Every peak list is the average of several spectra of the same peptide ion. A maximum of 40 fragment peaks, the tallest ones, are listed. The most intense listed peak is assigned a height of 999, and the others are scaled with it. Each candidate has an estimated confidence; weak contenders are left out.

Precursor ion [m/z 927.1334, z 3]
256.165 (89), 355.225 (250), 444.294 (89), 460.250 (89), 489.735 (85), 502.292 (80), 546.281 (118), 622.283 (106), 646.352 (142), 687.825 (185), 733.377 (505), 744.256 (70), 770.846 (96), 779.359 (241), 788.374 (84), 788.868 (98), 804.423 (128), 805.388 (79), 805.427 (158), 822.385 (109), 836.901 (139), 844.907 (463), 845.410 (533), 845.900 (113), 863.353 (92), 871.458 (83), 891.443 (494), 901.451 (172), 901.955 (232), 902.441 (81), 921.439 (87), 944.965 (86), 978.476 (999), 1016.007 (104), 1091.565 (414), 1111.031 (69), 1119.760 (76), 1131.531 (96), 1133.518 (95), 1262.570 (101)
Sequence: GVVVFGNSNDGSQLSNLISSASSDGVIR (probable)
Molecular formula: C116H191N35O44; Calculated monoisotopic mass: 2778.3784 Da; Intensity explained: 52%; Cleavages seen: 12 of 27
Fragment ions:
b3	256.165
b4	355.225
y4	444.294
y10++	489.735
b5	502.292
y11++	546.281
y6	646.352
y7	733.377
y8	804.423
y9	891.443
prec-NH3+++	921.439
y19-NH3++	944.965
y10	978.476
y11	1091.565
y22++	1111.031
b12	1133.518
y25++	1262.570

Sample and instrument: Sample origin: Zea mays. Note that fragmentation was by CID.